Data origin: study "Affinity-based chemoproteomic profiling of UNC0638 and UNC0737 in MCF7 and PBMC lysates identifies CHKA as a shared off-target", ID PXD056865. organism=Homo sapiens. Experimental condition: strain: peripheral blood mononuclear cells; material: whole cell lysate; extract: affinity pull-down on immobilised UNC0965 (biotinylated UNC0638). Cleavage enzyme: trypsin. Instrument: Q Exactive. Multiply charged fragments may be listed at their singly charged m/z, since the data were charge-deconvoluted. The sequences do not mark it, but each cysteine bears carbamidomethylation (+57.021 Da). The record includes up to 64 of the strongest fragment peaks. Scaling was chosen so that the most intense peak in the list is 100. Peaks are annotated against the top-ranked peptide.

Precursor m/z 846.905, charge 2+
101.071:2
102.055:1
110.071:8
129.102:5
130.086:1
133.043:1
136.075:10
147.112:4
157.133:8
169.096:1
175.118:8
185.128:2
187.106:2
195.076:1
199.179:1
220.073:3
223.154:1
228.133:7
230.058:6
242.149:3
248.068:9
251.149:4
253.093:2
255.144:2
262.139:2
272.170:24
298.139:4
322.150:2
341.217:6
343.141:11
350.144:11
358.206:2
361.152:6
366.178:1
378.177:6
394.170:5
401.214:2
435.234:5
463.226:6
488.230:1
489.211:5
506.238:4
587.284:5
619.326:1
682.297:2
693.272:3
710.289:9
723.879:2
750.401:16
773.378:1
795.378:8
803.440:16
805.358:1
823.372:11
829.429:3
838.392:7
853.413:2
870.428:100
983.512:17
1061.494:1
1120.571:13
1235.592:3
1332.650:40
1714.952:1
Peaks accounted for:
870.428  y(8)
1332.650  y(12)
272.170  y(2)
983.512  y(9)
1120.571  y(10)
350.144  int. PDH
343.141  b(3)-H2O
823.372  b(7)
248.068  b(2)
710.289  b(6)
110.071  imm H
175.118  y(1)
795.378  a(7)
838.392  precursor-NH3 2+
463.226  int. LPDH
361.152  b(3)
230.058  b(2)-H2O
435.234  int. HLPS
251.149  int. HL
1235.592  y(11)
220.073  a(2)
682.297  a(6)
401.214  y(3)
255.144  y(2)-NH3
187.106  int. SV
253.093  int. DH
223.154  int. HL-CO
133.043  a(1)
169.096  int. SV-H2O
102.055  imm E
366.178  int. DHL
805.358  b(7)-H2O
773.378  y(7)
Putative peptide: CSLPDHLPSVGEEPR
Conf.: 99%
Mods: only the fixed ones; Explained intensity: 71%; Neutral mass: 1691.795 Da